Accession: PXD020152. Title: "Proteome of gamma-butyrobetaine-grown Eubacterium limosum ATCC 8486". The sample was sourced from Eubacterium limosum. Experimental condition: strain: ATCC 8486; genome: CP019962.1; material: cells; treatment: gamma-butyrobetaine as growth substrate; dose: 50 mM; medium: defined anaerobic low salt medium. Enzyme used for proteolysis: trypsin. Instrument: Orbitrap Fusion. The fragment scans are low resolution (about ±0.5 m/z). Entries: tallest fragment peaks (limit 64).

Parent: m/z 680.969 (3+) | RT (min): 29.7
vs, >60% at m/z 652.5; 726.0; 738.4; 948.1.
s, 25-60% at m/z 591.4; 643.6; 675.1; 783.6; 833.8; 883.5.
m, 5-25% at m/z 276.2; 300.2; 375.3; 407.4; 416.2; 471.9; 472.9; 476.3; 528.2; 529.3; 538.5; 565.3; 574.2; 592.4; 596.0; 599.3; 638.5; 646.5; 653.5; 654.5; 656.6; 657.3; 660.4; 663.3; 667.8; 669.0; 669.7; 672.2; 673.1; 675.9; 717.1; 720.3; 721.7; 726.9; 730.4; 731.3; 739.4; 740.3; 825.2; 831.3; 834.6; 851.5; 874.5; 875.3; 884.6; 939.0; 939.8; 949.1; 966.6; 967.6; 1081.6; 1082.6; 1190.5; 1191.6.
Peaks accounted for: y2 (276.2) | y3 (375.3) | y4 (476.3) | y5 (591.4) | y6 (738.4) | y7 (851.5) | y8 (966.6) | y9 (1081.6) | y11^2+ (656.6) | b5 (528.2) | b6 (599.3) | b6^2+ (300.2) | b7 (730.4) | b8 (831.3) | b8^2+ (416.2) | b10^2+ (538.5) | b11 (1190.5) | b11^2+ (596.0) | b12^2+ (652.5) | b13^2+ (726.0) | b14^2+ (783.6) | b15^2+ (833.8) | b16^2+ (883.5) | b17^2+ (948.1) | y5-17 (574.2) | y6-18 (720.3) | b9-18^2+ (471.9) | b10-18^2+ (529.3) | b12-18^2+ (643.6) | b16-18^2+ (874.5) | b17-18^2+ (939.0) | precursor-18^3+ (675.1) | y5 13C (592.4) | b7 13C (731.3) | y6 13C (739.4) | y8 13C (967.6) | y9 13C (1082.6) | b11 13C (1191.6)
Sequences that fit:
1. HGSM(ox)VAMTEDDLFDTVEK: firm
Share of listed intensity explained: 73%; Backbone bonds with an ion: 13 of 17; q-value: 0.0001; Observed mass: 2039.885 Da; Stretches of unproven order: H1-V5